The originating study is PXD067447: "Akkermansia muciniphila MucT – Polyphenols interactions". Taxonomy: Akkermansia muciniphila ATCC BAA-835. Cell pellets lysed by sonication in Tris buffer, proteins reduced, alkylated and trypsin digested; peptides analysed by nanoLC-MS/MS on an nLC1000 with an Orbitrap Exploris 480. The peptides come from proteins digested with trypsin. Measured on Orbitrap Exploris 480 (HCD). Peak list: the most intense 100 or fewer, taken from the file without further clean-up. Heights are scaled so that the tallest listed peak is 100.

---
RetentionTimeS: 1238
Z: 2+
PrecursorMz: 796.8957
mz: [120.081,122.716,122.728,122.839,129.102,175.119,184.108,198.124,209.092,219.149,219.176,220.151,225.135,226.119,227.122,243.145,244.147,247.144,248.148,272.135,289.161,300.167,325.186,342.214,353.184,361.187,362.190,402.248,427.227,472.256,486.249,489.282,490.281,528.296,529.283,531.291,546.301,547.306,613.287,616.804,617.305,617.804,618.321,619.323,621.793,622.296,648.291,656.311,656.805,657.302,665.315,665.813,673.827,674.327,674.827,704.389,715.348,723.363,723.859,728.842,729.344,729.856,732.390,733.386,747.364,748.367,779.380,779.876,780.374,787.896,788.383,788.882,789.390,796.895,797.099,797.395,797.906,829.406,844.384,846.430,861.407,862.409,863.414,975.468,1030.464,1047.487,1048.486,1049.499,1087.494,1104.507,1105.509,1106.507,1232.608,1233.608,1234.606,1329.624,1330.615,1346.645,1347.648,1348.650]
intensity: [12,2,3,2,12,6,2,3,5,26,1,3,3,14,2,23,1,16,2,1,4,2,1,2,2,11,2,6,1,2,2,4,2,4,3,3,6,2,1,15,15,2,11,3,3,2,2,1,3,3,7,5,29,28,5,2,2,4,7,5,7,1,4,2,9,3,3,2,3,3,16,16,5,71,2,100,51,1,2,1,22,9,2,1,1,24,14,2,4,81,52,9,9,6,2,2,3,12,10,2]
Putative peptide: FVNKGWNESELNR
Probability: 99%
Elemental formula: C70H105N21O22; Monoisotopic mass: 1591.7743 Da; Precursor error: +1.6 ppm; Matched intensity: 83%; Backbone bonds with an ion: 12 of 12; From protein: PA14 domain-containing protein (Amuc_1246, B2URI6); Position in protein: 180-192; Taxon: Akkermansia muciniphila; Order not shown by the fragments: none
Peak labels: {"120.081": "immonium F", "175.119": "y1", "219.149": "a2", "220.151": "a2 isotope", "243.145": "int(NK)", "244.147": "int(NK) isotope", "247.144": "b2", "248.148": "b2 isotope", "272.135": "y2-NH3", "289.161": "y2", "300.167": "int(NKG)", "342.214": "int(VNK)", "361.187": "b3", "362.190": "b3 isotope", "402.248": "y3", "472.256": "b4-NH3", "486.249": "int(NKGW)", "489.282": "b4", "490.281": "b4 isotope", "528.296": "b5-H2O", "529.283": "b5-NH3", "531.291": "y4", "546.301": "b5", "547.306": "b5 isotope", "616.804": "y10++", "617.305": "y10++ isotope", "617.804": "y10++ 2nd isotope", "618.321": "y5", "619.323": "y5 isotope", "665.315": "y11-NH3++", "665.813": "y11-NH3++ isotope", "673.827": "y11++", "674.327": "y11++ isotope", "674.827": "y11++ 2nd isotope", "704.389": "a6", "723.363": "y12++", "723.859": "y12++ isotope", "732.390": "b6", "747.364": "y6", "748.367": "y6 isotope", "787.896": "precursor-H2O++", "788.383": "precursor-NH3++", "788.882": "precursor-NH3++ isotope", "789.390": "precursor-NH3++ 2nd isotope", "796.895": "precursor++", "797.395": "precursor++ isotope", "829.406": "b7-NH3", "844.384": "y7-NH3", "846.430": "b7", "861.407": "y7", "862.409": "y7 isotope", "863.414": "y7 2nd isotope", "975.468": "b8", "1030.464": "y8-NH3", "1047.487": "y8", "1048.486": "y8 isotope", "1104.507": "y9", "1105.509": "y9 isotope", "1106.507": "y9 2nd isotope", "1232.608": "y10", "1233.608": "y10 isotope", "1234.606": "y10 2nd isotope", "1329.624": "y11-NH3", "1346.645": "y11", "1347.648": "y11 isotope", "1348.650": "y11 2nd isotope"}